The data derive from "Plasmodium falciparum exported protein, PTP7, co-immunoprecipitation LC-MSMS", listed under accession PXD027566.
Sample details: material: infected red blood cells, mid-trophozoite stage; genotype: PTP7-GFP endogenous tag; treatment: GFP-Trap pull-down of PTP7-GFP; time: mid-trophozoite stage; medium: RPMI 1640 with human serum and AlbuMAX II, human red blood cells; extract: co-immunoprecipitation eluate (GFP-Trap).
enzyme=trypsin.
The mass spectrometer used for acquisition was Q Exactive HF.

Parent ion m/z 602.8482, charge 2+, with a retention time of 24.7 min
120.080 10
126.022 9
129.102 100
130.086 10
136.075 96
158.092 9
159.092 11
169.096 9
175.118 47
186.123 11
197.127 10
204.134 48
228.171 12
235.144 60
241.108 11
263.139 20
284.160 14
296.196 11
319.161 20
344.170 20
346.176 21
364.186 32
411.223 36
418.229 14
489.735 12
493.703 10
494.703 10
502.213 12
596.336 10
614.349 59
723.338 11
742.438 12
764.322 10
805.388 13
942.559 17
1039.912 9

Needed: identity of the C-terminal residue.
Lysine (K).

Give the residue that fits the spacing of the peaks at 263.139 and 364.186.
The distance between the peaks is 101.047, which fits the residue mass of threonine (T), 101.048.

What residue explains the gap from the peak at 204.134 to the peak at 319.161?
The observed gap, 115.027, agrees with the residue mass of asparagine (N) with deamidation, 115.027.

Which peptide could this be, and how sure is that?
VYTVKPVVN[Deamidated]GK
Estimated confidence: secure, 99%
Other candidates: none close

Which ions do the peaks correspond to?
204.134: y(2) +GK; 319.161: y(3) +N[Deamidated]; 418.229: y(4) +V; 614.349: y(6) +PV; 742.438: y(7) +K; 942.559: y(9) +TV; 263.139: b(2) +VY; 364.186: b(3) +T; 129.102: y(1)-H2O; 130.086: y(1)-NH3; 186.123: y(2)-H2O; 346.176: b(3)-H2O; 235.144: a(2); 197.127: int. PV; 228.171: int. VK; 296.196: int. PVV; 411.223: int. PVVN[Deamidated]; 136.075: imm Y

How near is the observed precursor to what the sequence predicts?
The deviation from the calculated m/z of 602.8504 is -3.7 ppm.

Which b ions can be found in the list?
b2 and b3.